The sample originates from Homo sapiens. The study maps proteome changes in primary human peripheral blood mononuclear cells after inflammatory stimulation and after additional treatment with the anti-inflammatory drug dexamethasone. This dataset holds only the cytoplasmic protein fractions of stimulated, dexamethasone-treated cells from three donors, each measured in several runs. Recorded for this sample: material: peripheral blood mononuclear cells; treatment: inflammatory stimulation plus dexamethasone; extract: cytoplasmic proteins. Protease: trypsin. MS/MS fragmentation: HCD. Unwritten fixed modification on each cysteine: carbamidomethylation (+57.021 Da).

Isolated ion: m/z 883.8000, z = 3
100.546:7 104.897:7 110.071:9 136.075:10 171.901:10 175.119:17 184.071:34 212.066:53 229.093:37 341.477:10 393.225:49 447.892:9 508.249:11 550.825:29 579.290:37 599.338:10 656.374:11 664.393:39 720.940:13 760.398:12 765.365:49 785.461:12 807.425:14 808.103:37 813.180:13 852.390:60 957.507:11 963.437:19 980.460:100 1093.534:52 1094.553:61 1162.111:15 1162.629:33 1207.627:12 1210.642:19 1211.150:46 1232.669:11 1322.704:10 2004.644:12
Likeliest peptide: NNPPTIVHDKVLN(+0.98)LIQSWADAFR [98%]
Mods: deamidation on N13
Chemical formula: C120H185N33O35
Monoisotopic mass: 2648.3711 Da
Error: +2.7 ppm
Share of listed intensity explained: 58%
Taxon: Homo sapiens
Neutral mass: 2648.378 Da
What each peak is: 110.071 imm(H) | 175.119 y1 | 212.066 b2-NH3 | 229.093 b2 | 393.225 y3 | 508.249 y4 | 579.290 y5 | 765.365 y6 | 852.390 y7 | 957.507 y16++ | 963.437 y8-NH3 | 980.460 y8 | 1093.534 y9 | 1162.629 y20++ | 1211.150 y21++